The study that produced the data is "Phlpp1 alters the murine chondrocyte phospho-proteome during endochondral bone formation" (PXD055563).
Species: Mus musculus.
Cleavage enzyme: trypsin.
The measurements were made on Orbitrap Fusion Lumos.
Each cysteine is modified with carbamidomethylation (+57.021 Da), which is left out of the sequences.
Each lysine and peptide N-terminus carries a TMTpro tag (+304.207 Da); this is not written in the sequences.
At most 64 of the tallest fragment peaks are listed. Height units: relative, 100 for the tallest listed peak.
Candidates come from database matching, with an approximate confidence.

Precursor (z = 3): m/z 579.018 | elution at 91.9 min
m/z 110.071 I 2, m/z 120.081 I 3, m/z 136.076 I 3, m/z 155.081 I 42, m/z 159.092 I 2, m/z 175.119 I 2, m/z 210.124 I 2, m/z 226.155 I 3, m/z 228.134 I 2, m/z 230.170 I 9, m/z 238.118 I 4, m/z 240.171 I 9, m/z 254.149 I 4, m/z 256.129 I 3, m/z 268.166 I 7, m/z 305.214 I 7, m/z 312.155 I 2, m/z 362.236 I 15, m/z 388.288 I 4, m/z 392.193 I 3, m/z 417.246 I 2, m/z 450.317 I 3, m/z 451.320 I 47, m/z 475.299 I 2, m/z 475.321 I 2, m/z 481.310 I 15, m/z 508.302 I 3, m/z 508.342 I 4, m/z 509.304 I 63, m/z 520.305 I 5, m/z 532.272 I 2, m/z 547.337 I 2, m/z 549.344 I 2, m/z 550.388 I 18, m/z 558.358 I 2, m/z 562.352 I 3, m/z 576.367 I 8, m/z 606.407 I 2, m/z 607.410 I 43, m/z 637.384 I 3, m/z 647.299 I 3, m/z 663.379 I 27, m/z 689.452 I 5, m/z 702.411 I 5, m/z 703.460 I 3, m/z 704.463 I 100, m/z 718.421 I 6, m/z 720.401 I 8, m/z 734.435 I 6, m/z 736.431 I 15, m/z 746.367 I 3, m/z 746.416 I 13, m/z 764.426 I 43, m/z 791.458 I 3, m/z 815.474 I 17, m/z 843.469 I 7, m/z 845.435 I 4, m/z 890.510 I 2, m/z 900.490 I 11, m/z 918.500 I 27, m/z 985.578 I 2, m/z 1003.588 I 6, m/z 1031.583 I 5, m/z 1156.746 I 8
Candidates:
  GFPGTPGLPGVK (0.99)
Mods: only the fixed ones
Calculated monoisotopic mass: 1734.0325 Da
Intensity explained: 77%
Bonds covered: 9 of 11
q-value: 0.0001
Observed mass: 1734.032 Da
Matched peaks:
m/z 110.071 I 2 assignment unknown, m/z 120.081 I 3 assignment Imm-F, m/z 136.076 I 3 assignment unknown, m/z 155.081 I 42 assignment internal PG, m/z 159.092 I 2 assignment unknown, m/z 175.119 I 2 assignment unknown, m/z 210.124 I 2 assignment unknown, m/z 226.155 I 3 assignment unknown, m/z 228.134 I 2 assignment unknown, m/z 230.170 I 9 assignment unknown, m/z 238.118 I 4 assignment internal PGT-H2O, m/z 240.171 I 9 assignment unknown, m/z 254.149 I 4 assignment internal PGV, m/z 256.129 I 3 assignment internal PGT, m/z 268.166 I 7 assignment internal PGL, m/z 305.214 I 7 assignment tag ion, m/z 312.155 I 2 assignment unknown, m/z 362.236 I 15 assignment b1, m/z 388.288 I 4 assignment unknown, m/z 392.193 I 3 assignment unknown, m/z 417.246 I 2 assignment unknown, m/z 450.317 I 3 assignment unknown, m/z 451.320 I 47 assignment y1, m/z 475.299 I 2 assignment unknown, m/z 475.321 I 2 assignment unknown, m/z 481.310 I 15 assignment a2, m/z 508.302 I 3 assignment unknown, m/z 508.342 I 4 assignment unknown, m/z 509.304 I 63 assignment b2, m/z 520.305 I 5 assignment unknown, m/z 532.272 I 2 assignment unknown, m/z 547.337 I 2 assignment unknown, m/z 549.344 I 2 assignment unknown, m/z 550.388 I 18 assignment y2, m/z 558.358 I 2 assignment unknown, m/z 562.352 I 3 assignment unknown, m/z 576.367 I 8 assignment unknown, m/z 606.407 I 2 assignment unknown, m/z 607.410 I 43 assignment y3, m/z 637.384 I 3 assignment unknown, m/z 647.299 I 3 assignment unknown, m/z 663.379 I 27 assignment b4, m/z 689.452 I 5 assignment unknown, m/z 702.411 I 5 assignment unknown, m/z 703.460 I 3 assignment unknown, m/z 704.463 I 100 assignment y4, m/z 718.421 I 6 assignment unknown, m/z 720.401 I 8 assignment unknown, m/z 734.435 I 6 assignment unknown, m/z 736.431 I 15 assignment a5, m/z 746.367 I 3 assignment unknown, m/z 746.416 I 13 assignment b5-H2O, m/z 764.426 I 43 assignment b5, m/z 791.458 I 3 assignment unknown, m/z 815.474 I 17 assignment unknown, m/z 843.469 I 7 assignment b6-H2O, m/z 845.435 I 4 assignment unknown, m/z 890.510 I 2 assignment a7, m/z 900.490 I 11 assignment b7-H2O, m/z 918.500 I 27 assignment b7, m/z 985.578 I 2 assignment unknown, m/z 1003.588 I 6 assignment a8, m/z 1031.583 I 5 assignment b8, m/z 1156.746 I 8 assignment unknown